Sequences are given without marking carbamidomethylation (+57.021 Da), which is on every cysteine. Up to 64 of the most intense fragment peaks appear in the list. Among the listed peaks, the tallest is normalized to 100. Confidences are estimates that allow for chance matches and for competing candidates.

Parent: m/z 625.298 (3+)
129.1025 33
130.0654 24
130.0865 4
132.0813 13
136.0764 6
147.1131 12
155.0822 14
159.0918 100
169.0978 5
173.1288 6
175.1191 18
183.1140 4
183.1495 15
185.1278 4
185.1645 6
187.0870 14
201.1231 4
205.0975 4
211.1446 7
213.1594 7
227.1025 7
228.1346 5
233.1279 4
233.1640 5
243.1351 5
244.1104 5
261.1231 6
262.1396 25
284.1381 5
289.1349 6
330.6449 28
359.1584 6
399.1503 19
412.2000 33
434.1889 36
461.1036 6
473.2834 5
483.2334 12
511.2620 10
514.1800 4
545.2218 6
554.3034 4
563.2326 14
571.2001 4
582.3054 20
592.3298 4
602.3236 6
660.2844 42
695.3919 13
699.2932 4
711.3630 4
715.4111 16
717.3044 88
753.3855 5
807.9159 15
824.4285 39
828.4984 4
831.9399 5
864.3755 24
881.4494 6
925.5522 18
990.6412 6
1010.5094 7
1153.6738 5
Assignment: APWQVLEWFGPEGDDK, 99%
Mods: none
Chemical formula: C88H120N20O26
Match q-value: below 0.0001
Source protein: 5'-nucleotidase family protein (MXAN_2661, Q1D8Z3)
Protein positions: 268-283
Protein's organism: Myxococcus xanthus
Neutral mass: 1872.872 Da
Residues whose order the peaks leave open: A1-P2, W3-Q4, G13-D14
Fragment matches: 159.0918 (Imm-W) | 717.3044 (y7) | 660.2844 (y6) | 824.4285 (b7) | 434.1889 (y4) | 412.2000 (internal PWQ) | 129.1025 (y1-H2O) | 330.6449 (y6^2+) | 262.1396 (y2) | 864.3755 (y8) | 582.3054 (b5) | 399.1503 (internal PEGD) | 155.0822 (internal GP) | 563.2326 (y5) | 695.3919 (b6) | 147.1131 (y1) | 483.2334 (b4) | 227.1025 (internal PE) | 1010.5094 (b8) | 213.1594 (internal VL) | 545.2218 (y5-H2O) | 185.1645 (internal VL-CO) | 359.1584 (y7^2+) | 243.1351 (internal LE) | 284.1381 (internal PW) | 228.1346 (internal QV) | 169.0978 (b2) | 514.1800 (internal PEGDD) | 205.0975 (internal FG) | 699.2932 (y7-H2O) | 130.0865 (y1-NH3)

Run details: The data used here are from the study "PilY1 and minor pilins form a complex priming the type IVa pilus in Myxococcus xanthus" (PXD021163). Sampled organism(s): Myxococcus xanthus DK 1622. Conditions of this sample: strain: DK1622 derivative. enzyme=trypsin. Data acquired on Q Exactive.